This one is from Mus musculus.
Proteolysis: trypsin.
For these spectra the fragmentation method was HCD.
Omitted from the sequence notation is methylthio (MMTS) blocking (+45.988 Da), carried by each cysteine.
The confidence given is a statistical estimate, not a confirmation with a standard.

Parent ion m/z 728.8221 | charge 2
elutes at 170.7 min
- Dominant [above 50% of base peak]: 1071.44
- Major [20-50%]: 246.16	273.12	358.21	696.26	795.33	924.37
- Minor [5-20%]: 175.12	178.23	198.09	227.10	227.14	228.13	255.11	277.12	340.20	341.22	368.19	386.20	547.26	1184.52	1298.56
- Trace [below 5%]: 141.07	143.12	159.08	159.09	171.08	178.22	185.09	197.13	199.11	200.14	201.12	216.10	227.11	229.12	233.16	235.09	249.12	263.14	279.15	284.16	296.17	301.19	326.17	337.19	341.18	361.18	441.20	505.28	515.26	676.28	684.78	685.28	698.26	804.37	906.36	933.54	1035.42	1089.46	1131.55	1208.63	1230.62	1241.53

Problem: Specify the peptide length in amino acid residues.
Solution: 13 residues in total.

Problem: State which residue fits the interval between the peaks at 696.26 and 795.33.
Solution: The peaks are 99.07 apart, matching valine (V) with residue mass 99.07.

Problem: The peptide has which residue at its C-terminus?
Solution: Arginine, written R.

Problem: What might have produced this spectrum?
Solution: GTGGIFEVCWN[Deamidated]AR
P(correct): 99%

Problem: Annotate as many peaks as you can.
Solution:
m/z 175.12: y1
m/z 246.16: y2
m/z 361.18: y3
m/z 547.26: y4
m/z 696.26: y5
m/z 795.33: y6
m/z 924.37: y7
m/z 1071.44: y8
m/z 1184.52: y9
m/z 1241.53: y10
m/z 1298.56: y11
m/z 159.08: b2
m/z 216.10: b3
m/z 273.12: b4
m/z 386.20: b5
m/z 906.36: y7-H2O
m/z 141.07: b2-H2O
m/z 198.09: b3-H2O
m/z 255.11: b4-H2O
m/z 368.19: b5-H2O
m/z 515.26: b6-H2O
m/z 358.21: a5
m/z 201.12: internal EV-CO
m/z 228.13: internal GGI
m/z 229.12: internal EV
m/z 249.12: internal FE-CO
m/z 277.12: internal FE
m/z 159.09: immonium W

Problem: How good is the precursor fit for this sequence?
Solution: The calculated m/z equals 728.8210; accordingly, the error equals +1.5 ppm.